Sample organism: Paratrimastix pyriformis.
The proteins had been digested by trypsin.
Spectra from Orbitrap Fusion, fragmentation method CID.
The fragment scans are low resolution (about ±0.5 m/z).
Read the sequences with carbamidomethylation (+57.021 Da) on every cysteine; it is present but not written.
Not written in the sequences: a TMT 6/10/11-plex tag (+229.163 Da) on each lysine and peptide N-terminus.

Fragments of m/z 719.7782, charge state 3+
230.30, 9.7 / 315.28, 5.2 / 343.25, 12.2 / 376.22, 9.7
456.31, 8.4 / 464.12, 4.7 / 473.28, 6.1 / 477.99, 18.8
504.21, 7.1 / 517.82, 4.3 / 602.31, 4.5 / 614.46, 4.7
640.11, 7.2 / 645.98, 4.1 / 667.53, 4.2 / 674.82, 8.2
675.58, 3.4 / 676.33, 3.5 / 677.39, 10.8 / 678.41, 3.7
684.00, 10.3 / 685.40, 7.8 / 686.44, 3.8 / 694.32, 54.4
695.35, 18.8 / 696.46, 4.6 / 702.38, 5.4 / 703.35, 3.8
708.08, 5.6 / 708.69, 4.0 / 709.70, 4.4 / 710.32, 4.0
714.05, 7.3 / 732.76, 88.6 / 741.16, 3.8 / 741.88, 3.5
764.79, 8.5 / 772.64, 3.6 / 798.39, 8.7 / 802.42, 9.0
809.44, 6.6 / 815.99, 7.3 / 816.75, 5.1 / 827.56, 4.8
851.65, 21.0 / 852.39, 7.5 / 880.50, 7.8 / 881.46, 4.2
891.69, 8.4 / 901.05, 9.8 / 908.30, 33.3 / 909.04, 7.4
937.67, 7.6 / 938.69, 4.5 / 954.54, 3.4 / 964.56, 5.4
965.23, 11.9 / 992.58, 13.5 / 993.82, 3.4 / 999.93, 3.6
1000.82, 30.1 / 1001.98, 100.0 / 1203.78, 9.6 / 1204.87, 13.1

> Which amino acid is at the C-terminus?
Lysine [K].

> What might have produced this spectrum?
LIASALRPLLADW[Trp->Kynurenin]QK (confidence 90%)

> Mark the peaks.
b_12²⁺ at 732.76; y_3 at 694.32; y_14²⁺ at 908.30; y_13²⁺ at 851.65; y_3 isotope at 695.35; b_7²⁺ at 477.99; b_1 at 343.25; y_3-NH3 at 677.39; y_1 at 376.22; y_8 at 1203.78; b_6 at 798.39; b_2 at 456.31; b_14²⁺ at 891.69; b_11²⁺ at 674.82; y_5 at 880.50; b_5 at 685.40; y_12²⁺ at 815.99; y_2 at 504.21; y_4 at 809.44; a_1 at 315.28; b_13²⁺ at 827.56; b_4 at 614.46; y_8²⁺ at 602.31; y_5 isotope at 881.46; b_5 isotope at 686.44; y_3-NH3 isotope at 678.41; y_11²⁺ at 772.64; y_3-H2O at 676.33; b_7 at 954.54

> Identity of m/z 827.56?
At m/z 827.56 the ion is b_13²⁺, which denotes the first 13 residues (LIASALRPLLADW), charge 2+.

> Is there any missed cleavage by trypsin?
Missed sites: 0.

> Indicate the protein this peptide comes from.
ornithine decarboxylase (PAPYR_3205, A0ABQ8UN30), residues 294 to 308.